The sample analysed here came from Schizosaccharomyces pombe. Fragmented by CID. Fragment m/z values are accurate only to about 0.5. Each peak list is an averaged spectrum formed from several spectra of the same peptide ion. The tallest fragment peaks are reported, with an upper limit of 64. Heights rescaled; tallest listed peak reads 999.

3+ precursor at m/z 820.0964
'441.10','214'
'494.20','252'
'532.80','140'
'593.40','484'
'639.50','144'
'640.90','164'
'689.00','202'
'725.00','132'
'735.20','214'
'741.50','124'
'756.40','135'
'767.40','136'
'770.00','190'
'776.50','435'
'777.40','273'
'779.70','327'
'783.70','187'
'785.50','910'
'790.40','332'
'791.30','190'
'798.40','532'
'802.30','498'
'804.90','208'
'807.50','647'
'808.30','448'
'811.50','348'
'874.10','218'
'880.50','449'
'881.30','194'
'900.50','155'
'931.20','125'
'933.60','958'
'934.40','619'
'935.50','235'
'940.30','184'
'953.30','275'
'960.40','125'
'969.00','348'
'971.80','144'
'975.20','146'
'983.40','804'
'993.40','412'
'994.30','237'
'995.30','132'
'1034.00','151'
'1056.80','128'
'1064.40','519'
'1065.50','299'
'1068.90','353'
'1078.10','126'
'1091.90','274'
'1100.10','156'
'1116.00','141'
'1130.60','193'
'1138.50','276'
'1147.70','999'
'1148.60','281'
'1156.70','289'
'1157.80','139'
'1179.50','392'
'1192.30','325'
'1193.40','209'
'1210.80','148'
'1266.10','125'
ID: IPIDSLQILAQSDEDNIVM[Oxidation]SIK
Estimated probability: 0.99
Bond coverage: 10 of 21; From protein: Putative aminodeoxychorismate synthase (SPBP8B7.29, O94277)
Matched peaks: y4 at 494.20, y9++ or b10++ at 532.80, y5 at 593.40, b7 at 767.40, b8 at 880.50, b17++ at 933.60, b18++ at 983.40, b9 at 993.40, b9 isotope at 994.30, b19++ at 1056.80, y9 at 1064.40, y9 isotope at 1065.50, b20++ at 1100.10, b21-H2O++ at 1147.70, b21++ at 1156.70, y10 at 1179.50